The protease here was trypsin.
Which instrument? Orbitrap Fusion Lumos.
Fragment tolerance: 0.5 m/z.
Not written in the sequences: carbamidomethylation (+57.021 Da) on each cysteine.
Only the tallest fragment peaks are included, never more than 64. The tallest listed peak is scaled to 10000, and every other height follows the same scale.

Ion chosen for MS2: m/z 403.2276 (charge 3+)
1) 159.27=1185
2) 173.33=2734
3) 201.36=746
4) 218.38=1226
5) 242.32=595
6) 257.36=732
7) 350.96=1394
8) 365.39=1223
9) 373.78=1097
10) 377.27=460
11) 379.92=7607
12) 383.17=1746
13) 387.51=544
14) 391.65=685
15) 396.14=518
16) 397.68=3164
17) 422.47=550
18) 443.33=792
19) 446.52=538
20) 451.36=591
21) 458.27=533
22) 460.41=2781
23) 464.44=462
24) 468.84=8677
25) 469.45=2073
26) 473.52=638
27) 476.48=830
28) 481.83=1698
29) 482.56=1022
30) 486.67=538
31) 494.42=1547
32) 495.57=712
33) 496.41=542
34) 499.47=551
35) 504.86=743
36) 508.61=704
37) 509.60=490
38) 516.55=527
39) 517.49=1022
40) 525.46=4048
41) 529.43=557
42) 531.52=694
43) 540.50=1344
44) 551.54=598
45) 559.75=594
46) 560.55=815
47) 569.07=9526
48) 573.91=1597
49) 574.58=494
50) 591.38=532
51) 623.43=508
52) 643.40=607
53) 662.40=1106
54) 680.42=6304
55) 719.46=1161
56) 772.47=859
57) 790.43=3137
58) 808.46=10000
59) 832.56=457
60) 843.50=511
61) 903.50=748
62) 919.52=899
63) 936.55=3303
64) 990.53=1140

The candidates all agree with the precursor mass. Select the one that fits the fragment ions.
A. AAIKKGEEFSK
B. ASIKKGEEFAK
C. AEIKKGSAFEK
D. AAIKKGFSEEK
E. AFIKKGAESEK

B

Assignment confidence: 99%
Peak labels: 218.38 y2, 365.39 y3, 494.42 y4, 623.43 y5, 680.42 y6, 808.46 y7, 936.55 y8, 468.84 y8++, 525.46 y9++, 350.96 y9+++, 569.07 y10++, 379.92 y10+++, 159.27 b2, 843.50 b8, 422.47 b8++, 990.53 b9, 531.52 b10++, 476.48 y4-H2O, 662.40 y6-H2O, 919.52 y8-NH3, 397.68 p-H2O+++